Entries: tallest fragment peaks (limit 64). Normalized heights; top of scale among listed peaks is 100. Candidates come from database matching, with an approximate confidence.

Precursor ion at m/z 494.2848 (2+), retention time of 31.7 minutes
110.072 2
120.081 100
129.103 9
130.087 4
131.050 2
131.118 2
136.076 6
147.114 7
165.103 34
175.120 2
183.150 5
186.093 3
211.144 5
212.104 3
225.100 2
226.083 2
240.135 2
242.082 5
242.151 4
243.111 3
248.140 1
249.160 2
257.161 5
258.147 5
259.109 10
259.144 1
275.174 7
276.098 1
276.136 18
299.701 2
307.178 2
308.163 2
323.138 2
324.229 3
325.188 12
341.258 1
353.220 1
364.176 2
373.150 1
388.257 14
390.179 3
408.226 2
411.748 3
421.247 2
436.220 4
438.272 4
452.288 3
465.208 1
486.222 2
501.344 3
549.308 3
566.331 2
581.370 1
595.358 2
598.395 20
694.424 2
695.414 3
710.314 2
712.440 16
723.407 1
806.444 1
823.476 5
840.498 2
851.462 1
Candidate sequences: {"FQNPILQK": "fair", "FQNPLLQK": "speculative"}
Measured neutral mass: 986.555 Da
Assignments, assuming the first:
110.072 2 ?
120.081 100 F immonium
129.103 9 y1-H2O+
130.087 4 y1-NH3+
131.050 2 ?
131.118 2 ?
136.076 6 ?
147.114 7 y1+
165.103 34 ?
175.120 2 ?
183.150 5 PI-CO internal
186.093 3 ?
211.144 5 PI internal
212.104 3 NP internal
225.100 2 ?
226.083 2 ?
240.135 2 ?
242.082 5 ?
242.151 4 LQ internal
243.111 3 QN internal
248.140 1 a2+
249.160 2 ?
257.161 5 y2-H2O+
258.147 5 y2-NH3+
259.109 10 b2-NH3+
259.144 1 ?
275.174 7 y2+
276.098 1 ?
276.136 18 b2+
299.701 2 y5++
307.178 2 ?
308.163 2 ?
323.138 2 ?
324.229 3 PIL internal
325.188 12 NPI internal
341.258 1 ?
353.220 1 ?
364.176 2 ?
373.150 1 b3-NH3+
388.257 14 y3+
390.179 3 b3+
408.226 2 ?
411.748 3 ?
421.247 2 ?
436.220 4 ?
438.272 4 NPIL internal
452.288 3 PILQ internal
465.208 1 ?
486.222 2 ?
501.344 3 y4+
549.308 3 ?
566.331 2 ?
581.370 1 y5-NH3+
595.358 2 ?
598.395 20 y5+
694.424 2 ?
695.414 3 y6-NH3+
710.314 2 ?
712.440 16 y6+
723.407 1 ?
806.444 1 ?
823.476 5 y7-NH3+
840.498 2 y7+
851.462 1 ?

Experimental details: Proteins were subjected to digestion with trypsin. Fragmentation used: HCD.